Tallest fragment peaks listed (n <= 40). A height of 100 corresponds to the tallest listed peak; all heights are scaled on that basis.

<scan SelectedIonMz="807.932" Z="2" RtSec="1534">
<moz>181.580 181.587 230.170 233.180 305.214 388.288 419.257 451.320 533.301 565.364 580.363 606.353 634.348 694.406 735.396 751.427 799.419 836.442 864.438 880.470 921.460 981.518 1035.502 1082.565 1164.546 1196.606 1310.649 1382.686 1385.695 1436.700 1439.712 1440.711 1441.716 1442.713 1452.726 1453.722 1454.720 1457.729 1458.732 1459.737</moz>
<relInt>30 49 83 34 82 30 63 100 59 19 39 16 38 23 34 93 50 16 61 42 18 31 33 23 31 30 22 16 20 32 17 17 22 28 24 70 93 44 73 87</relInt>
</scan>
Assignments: 451.320 y1 | 580.363 y2 | 694.406 y3 | 751.427 y4 | 880.470 y5 | 981.518 y6 | 1082.565 y7 | 1196.606 y8 | 419.257 b1 | 533.301 b2 | 634.348 b3 | 735.396 b4 | 864.438 b5 | 921.460 b6 | 1035.502 b7 | 1164.546 b8 | 606.353 a3 | 836.442 a5 | 799.419 parent-NH3²⁺ | 305.214 cleaved tag
Match: (tmtpro)-NNTTEGNEK(tmtpro) (very strong)
Mods: a TMTpro tag on the N-terminus and a TMTpro tag on K9
Chemical formula: C54[13C]14H113N15[15N]4O25
Calculated mass: 1613.8506 Da
Matched intensity: 52%
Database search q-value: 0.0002
Species: Plasmodium falciparum
Order not fixed by the main ion series: none

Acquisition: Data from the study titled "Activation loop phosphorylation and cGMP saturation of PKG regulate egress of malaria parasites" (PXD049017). Species of origin: Plasmodium falciparum 3D7. Experimental condition: strain: 3D7; material: schizonts; treatment: compound 2 for 2 h then washout for 15 min; extract: phosphopeptides (SMOAC TiO2 and Fe-NTA), high pH reversed-phase fraction; tmt mix: PKG-GFP control, pkg T695A and pkg T695E lines (rapamycin treated), 3 biological x 2 technical replicates; fraction: 4. The proteins had been digested by trypsin. Spectra were recorded on Orbitrap Eclipse using HCD fragmentation.